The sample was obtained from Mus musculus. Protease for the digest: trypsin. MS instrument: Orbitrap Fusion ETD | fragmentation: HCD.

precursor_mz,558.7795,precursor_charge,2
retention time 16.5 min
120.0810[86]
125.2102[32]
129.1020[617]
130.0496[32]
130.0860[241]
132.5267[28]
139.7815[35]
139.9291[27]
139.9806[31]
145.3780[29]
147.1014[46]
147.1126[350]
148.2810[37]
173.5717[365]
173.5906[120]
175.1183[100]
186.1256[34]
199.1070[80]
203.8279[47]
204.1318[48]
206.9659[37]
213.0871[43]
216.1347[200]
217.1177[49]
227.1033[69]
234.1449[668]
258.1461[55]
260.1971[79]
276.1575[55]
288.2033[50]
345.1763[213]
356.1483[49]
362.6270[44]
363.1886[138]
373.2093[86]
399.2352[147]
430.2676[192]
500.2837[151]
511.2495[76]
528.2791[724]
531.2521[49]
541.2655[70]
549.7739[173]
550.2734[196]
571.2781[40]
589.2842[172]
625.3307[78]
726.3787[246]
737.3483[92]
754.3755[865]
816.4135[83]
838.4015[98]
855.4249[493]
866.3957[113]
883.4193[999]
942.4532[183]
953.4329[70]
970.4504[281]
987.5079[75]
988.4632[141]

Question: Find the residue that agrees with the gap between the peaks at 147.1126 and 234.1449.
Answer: The distance between the peaks is 87.0323, which fits the residue mass of serine (S), 87.0320.

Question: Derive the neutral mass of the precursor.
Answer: 1115.544 Da, the result of (m/z minus 1.00728) times 2.

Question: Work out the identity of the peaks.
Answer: b7 883.4193, b6 754.3755, b4 528.2791, y2 234.1449, y1-H2O 129.1020, a7 855.4249, y1 147.1126, b8 970.4504, a6 726.3787, y1-NH3 130.0860, y3-H2O 345.1763, y2-H2O 216.1347, parent-NH3^2+ 550.2734, a8 942.4532, parent-H2O^2+ 549.7739, y5 589.2842, a4 500.2837, b3 399.2352, y3 363.1886, b7-NH3 866.3957, b6-NH3 737.3483, int. EP-CO 199.1070, b5 625.3307, b4-NH3 511.2495, int. EP 227.1033, y2-NH3 217.1177, int. EEP 356.1483, y5-H2O 571.2781

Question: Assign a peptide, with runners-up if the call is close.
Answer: RLEEPEESK (confident, 99%)